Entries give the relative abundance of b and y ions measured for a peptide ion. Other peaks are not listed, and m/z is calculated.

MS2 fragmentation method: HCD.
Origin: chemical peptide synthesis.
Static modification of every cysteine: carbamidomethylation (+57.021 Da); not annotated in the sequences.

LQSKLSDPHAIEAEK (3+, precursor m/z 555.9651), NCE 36
  147.11(88) (y1)
  242.15(40) (b2)
  276.16(18) (y2)
  329.18(12) (b3)
  347.19(32) (y3)
  399.21(100) (y7 2+)
  447.74(84) (y8 2+)
  476.24(18) (y4)
  570.36(16) (b5)
  589.32(36) (y5)
  660.35(95) (b12 2+)
  660.36(95) (y6)
  772.42(40) (b7)
  797.42(35) (y7)
  894.47(28) (y8)

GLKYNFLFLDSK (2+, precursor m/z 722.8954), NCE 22
  147.11(1) (y1)
  171.11(1) (b2)
  234.14(3) (y2)
  299.21(1) (b3)
  349.17(1) (y3)
  462.27(1) (b4)
  576.31(1) (b5)
  609.32(1) (y5)
  637.84(4) (y10 2+)
  723.38(100) (b6)
  836.47(1) (b7)
  869.48(1) (y7)
  983.52(2) (y8)
  983.53(2) (b8)
  1096.62(1) (b9)
  1146.58(3) (y9)
  1211.65(2) (b10)
  1298.68(1) (b11)

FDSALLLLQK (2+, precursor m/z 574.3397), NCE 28
  147.11(19) (y1)
  263.10(81) (b2)
  275.17(14) (y2)
  350.13(23) (b3)
  388.26(25) (y3)
  421.17(10) (b4)
  501.34(38) (y4)
  534.26(10) (b5)
  614.42(63) (y5)
  647.34(10) (b6)
  727.51(59) (y6)
  760.42(4) (b7)
  798.54(27) (y7)
  873.51(3) (b8)
  885.58(100) (y8)
  1000.60(30) (y9)

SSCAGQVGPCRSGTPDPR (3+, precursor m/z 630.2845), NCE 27
  175.07(4) (b2)
  175.12(1) (y1)
  242.63(1) (y4 2+)
  272.17(100) (y2)
  335.10(5) (b3)
  406.14(4) (b4)
  443.23(1) (y8 2+)
  463.16(1) (b5)
  484.25(1) (y4)
  571.77(6) (y10 2+)
  591.22(4) (b6)
  600.28(22) (y11 2+)
  649.82(12) (y12 2+)
  652.78(1) (b13 2+)
  690.29(7) (b7)
  703.30(6) (b14 2+)
  713.85(5) (y13 2+)
  742.36(28) (y14 2+)
  747.31(2) (b8)
  777.88(24) (y15 2+)
  809.34(10) (b16 2+)
  857.89(14) (y16 2+)
  901.41(1) (y17 2+)
  1160.49(1) (b11)

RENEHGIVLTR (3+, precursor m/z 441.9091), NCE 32
  175.12(34) (y1)
  276.17(6) (y2)
  286.15(3) (b2)
  333.65(70) (b5 2+)
  362.16(100) (b6 2+)
  389.25(31) (y3)
  398.25(14) (y7 2+)
  400.19(8) (b3)
  418.70(28) (b7 2+)
  468.24(13) (b8 2+)
  488.32(73) (y4)
  529.24(66) (b4)
  575.30(3) (b10 2+)
  601.40(25) (y5)
  658.42(81) (y6)
  666.30(5) (b5)
  723.32(15) (b6)
  795.48(3) (y7)